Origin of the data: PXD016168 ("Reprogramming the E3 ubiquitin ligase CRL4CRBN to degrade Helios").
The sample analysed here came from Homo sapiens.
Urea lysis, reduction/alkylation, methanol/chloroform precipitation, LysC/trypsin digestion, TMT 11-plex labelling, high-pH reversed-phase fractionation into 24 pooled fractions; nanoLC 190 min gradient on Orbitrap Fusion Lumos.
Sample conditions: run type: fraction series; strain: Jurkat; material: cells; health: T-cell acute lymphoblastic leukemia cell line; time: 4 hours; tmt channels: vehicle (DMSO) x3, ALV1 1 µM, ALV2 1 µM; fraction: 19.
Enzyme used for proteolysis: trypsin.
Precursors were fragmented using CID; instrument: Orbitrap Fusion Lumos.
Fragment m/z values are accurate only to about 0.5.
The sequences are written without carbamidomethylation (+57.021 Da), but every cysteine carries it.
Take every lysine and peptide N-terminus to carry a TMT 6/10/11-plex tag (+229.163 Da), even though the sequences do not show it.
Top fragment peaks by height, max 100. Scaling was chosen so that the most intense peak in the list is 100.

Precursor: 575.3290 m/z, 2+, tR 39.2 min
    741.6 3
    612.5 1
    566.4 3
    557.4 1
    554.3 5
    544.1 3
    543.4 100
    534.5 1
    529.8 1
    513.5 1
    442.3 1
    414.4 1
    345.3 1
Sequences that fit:
1. ALVVEM[+15.9949]SR: leaning
Precursor neutral mass: 1148.643 Da
Peak annotations:
| m/z | ion |
|---|---|
| 566.4 | parent-H2O++ |
| 741.6 | b5 |